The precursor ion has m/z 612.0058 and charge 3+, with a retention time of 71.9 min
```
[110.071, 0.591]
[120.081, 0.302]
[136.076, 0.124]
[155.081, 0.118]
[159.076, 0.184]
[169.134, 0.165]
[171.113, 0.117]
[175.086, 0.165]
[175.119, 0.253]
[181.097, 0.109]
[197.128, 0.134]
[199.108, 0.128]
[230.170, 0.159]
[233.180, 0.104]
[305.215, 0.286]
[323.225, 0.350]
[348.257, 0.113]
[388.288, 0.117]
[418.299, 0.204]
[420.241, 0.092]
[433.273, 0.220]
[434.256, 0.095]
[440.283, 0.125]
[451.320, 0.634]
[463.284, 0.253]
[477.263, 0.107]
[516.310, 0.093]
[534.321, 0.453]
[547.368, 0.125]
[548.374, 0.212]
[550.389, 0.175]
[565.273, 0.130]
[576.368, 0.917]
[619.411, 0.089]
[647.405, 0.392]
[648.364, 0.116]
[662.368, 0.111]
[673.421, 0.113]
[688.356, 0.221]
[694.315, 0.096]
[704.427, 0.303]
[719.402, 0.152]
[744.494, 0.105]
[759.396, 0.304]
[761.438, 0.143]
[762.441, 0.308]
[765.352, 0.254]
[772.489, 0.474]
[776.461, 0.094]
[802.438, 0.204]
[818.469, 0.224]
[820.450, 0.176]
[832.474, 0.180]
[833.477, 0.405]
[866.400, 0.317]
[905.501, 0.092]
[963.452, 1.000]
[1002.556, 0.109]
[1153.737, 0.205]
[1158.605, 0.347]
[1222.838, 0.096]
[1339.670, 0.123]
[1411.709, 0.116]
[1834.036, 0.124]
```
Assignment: [TMTpro]-GTIPVVPTAEFQDR
Assignment confidence: secure
Mods: a TMTpro tag on the N-terminus
Theoretical neutral mass: 1832.9957 Da
Error: -0.1 ppm
Matched intensity: 33%
Cleavages seen: 10 of 13
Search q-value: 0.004
Protein match: Glutamate dehydrogenase 1, mitochondrial (Glud1, P10860)
Location: 483-496
Measured neutral mass: 1832.996 Da
Residues whose order the peaks leave open: G1-T2, F11-D13
Fragment annotation: 175.119 (y1), 565.273 (y4), 694.315 (y5), 765.352 (y6), 866.400 (y7), 963.452 (y8), 463.284 (b2), 576.368 (b3), 673.421 (b4), 772.489 (b5), 548.374 (a3), 744.494 (a5), 120.081 (immonium F), 305.215 (intact tag)

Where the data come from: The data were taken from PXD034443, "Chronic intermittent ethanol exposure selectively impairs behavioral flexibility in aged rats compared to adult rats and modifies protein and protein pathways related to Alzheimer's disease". The sample was sourced from Rattus norvegicus. Recorded for this sample: material: hippocampus; time: aged (70 weeks old at start); tmt mix: ethanol gavage and water gavage rats; fraction: 24. Proteins were cut into peptides with trypsin. MS used: Q Exactive HF.